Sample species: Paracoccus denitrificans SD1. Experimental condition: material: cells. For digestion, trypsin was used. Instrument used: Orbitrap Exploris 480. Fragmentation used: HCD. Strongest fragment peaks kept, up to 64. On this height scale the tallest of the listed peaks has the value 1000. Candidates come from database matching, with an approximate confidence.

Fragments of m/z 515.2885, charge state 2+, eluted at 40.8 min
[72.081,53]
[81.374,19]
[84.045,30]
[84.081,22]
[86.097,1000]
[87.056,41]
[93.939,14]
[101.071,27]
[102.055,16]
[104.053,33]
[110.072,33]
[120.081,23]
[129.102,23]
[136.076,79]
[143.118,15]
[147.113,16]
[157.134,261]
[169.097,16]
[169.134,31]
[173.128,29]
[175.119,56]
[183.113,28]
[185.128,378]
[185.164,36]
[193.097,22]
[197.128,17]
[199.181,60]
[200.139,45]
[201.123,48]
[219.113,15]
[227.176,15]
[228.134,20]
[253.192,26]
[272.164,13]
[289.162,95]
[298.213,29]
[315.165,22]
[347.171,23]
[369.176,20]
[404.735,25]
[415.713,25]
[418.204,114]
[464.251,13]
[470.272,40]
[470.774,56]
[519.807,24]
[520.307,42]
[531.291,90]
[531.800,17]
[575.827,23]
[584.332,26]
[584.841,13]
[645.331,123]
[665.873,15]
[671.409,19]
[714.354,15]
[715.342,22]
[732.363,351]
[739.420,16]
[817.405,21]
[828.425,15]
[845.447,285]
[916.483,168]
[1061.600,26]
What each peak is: 175.12 = y1 +R, 289.16 = y3 +GG, 418.20 = y4 +E, 531.29 = y5 +L, 645.33 = y6 +N, 732.36 = y7 +S, 845.45 = y8 +L, 916.48 = y9 +A, 185.13 = b2 +IA, 298.21 = b3 +L, 714.35 = y7-H2O, 715.34 = y7-NH3, 828.43 = y8-NH3, 157.13 = a2, 173.13 = internal-LS-CO, 183.11 = internal-LS-H2O, 200.14 = internal-NL-CO, 201.12 = internal-LS, 228.13 = internal-NL, 315.17 = internal-LSN, 84.05 = immonium E-H2O, 86.10 = immonium L/I, 87.06 = immonium N, 102.06 = immonium E
Call: IALSNLEGGR
Estimated confidence: high
Alternatives: none found
Theoretical neutral mass: 1028.5615 Da | Matched intensity: 76% | Backbone bonds with an ion: 8 of 9 | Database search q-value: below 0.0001 | Species: Paracoccus denitrificans | Measured neutral mass: 1028.562 Da | Order not fixed by the main ion series: none